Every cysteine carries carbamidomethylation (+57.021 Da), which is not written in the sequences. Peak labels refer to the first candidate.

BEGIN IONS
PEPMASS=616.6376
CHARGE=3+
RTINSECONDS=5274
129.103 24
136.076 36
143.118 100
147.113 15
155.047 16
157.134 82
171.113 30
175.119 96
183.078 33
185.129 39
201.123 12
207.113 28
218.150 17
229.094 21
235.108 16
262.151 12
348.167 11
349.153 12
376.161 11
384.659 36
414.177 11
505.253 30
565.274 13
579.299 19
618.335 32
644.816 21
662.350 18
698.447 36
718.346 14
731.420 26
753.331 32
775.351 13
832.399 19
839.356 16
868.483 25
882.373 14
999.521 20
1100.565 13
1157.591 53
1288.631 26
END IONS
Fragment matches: internal LG-CO (143.118), a2 (157.134), internal LG (171.113), y1 (175.119), b2 (185.129), internal GGN (229.094), y2 (262.151), internal GGNF (376.161), y4 (505.253), y10(2+) (579.299), y5 (618.335), y11(2+) (644.816), y12(2+) (718.346), y6 (731.420), y15(2+) (832.399), y7 (868.483), y8 (999.521), y9 (1100.565), y10 (1157.591), y11 (1288.631)
Putative peptide: LAGGNFMGTMHLLGWSR
Match probability: 99%
Calculated monoisotopic mass: 1846.8971 Da
Intensity explained: 63%
Backbone bonds with an ion: 12 of 16
Residues the ladder does not order: L1-A2, G3-N5, G14-W15

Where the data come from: The sample analysed here came from Myxococcus xanthus DK 1622. Recorded for this sample: strain: DK1622 derivative. Digested with trypsin. MS used: Q Exactive.